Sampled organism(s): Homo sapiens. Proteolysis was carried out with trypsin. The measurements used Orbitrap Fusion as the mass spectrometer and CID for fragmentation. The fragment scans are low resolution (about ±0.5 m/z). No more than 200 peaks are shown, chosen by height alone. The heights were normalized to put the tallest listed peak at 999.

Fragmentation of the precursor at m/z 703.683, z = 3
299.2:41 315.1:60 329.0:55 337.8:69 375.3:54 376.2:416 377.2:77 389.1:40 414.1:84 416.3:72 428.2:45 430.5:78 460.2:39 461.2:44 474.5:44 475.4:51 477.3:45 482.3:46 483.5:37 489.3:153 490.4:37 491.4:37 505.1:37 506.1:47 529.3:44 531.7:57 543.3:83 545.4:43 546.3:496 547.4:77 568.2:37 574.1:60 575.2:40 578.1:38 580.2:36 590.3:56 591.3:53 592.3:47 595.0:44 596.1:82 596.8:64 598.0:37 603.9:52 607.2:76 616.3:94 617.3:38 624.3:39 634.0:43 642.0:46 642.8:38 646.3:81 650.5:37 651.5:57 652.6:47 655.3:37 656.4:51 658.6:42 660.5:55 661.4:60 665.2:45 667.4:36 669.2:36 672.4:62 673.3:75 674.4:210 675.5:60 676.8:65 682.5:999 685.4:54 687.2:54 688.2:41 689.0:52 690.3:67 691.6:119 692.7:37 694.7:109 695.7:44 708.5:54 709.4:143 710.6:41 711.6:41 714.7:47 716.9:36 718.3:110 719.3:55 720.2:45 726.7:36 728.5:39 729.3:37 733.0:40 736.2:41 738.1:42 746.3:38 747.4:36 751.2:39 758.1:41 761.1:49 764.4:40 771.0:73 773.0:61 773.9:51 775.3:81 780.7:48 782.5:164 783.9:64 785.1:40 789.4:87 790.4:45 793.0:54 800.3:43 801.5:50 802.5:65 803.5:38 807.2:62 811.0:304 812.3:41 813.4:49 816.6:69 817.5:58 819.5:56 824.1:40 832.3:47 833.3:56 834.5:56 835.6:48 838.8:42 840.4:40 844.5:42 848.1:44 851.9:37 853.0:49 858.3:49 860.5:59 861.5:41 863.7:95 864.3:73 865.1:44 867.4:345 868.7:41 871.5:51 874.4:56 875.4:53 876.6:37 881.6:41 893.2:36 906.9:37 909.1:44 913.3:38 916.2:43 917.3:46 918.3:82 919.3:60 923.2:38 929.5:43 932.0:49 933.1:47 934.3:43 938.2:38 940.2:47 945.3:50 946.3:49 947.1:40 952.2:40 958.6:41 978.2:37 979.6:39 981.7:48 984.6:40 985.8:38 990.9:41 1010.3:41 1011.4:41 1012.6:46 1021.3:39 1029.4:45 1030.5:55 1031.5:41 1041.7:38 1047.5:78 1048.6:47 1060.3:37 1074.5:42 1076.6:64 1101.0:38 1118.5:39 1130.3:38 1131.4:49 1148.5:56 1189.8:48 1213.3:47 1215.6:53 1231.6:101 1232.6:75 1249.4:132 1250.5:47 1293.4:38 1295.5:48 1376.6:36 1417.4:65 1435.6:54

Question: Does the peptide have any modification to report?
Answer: Yes, the peptide is modified: oxidation on M6 and a TMT 6/10/11-plex tag on K16.

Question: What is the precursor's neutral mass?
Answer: (m/z − 1.00728) × 3 = 2108.027 Da.

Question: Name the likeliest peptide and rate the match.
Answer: NDALEM[+15.9949]VEETTWQGLK[+229.1629]
Match probability: 0.99

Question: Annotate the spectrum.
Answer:
  376.2 y(1)
  489.3 y(2)
  546.3 y(3)
  674.4 y(4)
  860.5 y(5)
  596.1 y(8) 2+
  414.1 b(4)
  543.3 b(5)
  690.3 b(6)
  789.4 b(7)
  918.3 b(8)
  1047.5 b(9)
  1148.5 b(10)
  1249.4 b(11)
  1435.6 b(12)
  718.3 b(12) 2+
  782.5 b(13) 2+
  811.0 b(14) 2+
  867.4 b(15) 2+
  616.3 b(11)-H2O 2+
  709.4 b(12)-H2O 2+
  775.3 y(11)-NH3 2+ or y(11)-H2O 2+
  377.2 y(1) isotope
  490.4 y(2) isotope
  547.4 y(3) isotope
  675.5 y(4) isotope
  790.4 b(7) isotope
  861.5 y(5) isotope
  919.3 b(8) isotope
  1048.6 b(9) isotope
  1250.5 b(11) isotope

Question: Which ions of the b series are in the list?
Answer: b4, b5, b6, b7, b8, b9, b10, b11, b12, b13, b14 and b15.